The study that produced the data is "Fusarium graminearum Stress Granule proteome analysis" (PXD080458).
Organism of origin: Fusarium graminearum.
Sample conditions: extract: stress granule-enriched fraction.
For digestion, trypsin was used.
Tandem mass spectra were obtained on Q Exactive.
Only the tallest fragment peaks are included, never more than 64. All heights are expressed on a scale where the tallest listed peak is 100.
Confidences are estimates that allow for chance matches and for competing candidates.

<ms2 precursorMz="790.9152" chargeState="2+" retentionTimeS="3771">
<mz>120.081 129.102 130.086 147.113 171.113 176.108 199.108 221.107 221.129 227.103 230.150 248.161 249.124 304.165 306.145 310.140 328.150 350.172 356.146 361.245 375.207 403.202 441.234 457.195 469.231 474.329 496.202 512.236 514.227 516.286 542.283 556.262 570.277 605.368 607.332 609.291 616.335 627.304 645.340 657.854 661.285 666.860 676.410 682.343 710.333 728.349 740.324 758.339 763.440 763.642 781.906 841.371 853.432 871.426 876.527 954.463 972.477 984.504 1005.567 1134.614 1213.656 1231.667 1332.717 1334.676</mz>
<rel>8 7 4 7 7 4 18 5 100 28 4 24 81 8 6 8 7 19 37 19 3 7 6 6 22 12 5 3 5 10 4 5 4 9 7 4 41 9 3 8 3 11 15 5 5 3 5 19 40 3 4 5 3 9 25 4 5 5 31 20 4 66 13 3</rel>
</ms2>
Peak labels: y1 = 147.113, y2 = 248.161, y3 = 361.245, y4 = 474.329, y5 = 605.368, y6 = 676.410, y7 = 763.440, y8 = 876.527, y9 = 1005.567, y10 = 1134.614, y11 = 1231.667, y11^2 = 616.335, y12 = 1332.717, y12^2 = 666.860, b2 = 249.124, b3 = 350.172, y1-H2O = 129.102, y1-NH3 = 130.086, y2-H2O = 230.150, y11-H2O = 1213.656, y11-H2O^2 = 607.332, y12-H2O^2 = 657.854, a2 = 221.129, prec-H2O^2 = 781.906, internal TP-CO = 171.113, internal TP = 199.108, internal PE = 227.103, internal TPE-H2O = 310.140, internal TPE = 328.150, internal PEE = 356.146, internal ISAM = 403.202, internal TPEE = 457.195, internal PEEI = 469.231, internal PEEIS = 556.262, internal PEEISA = 627.304, imm F = 120.081
Candidates:
  TFTPEEISAMILTK (confidence 0.99)
Calculated monoisotopic mass: 1579.8167 Da; Error: -0.6 ppm; Cleavages seen: 12 of 13; Source protein: Uncharacterized protein (FUG_LOCUS258077, A0A2H3HNI4); Protein positions: 111-124; Organism: Gibberella zeae; Measured neutral mass: 1579.816 Da; Order taken from the database: T1-F2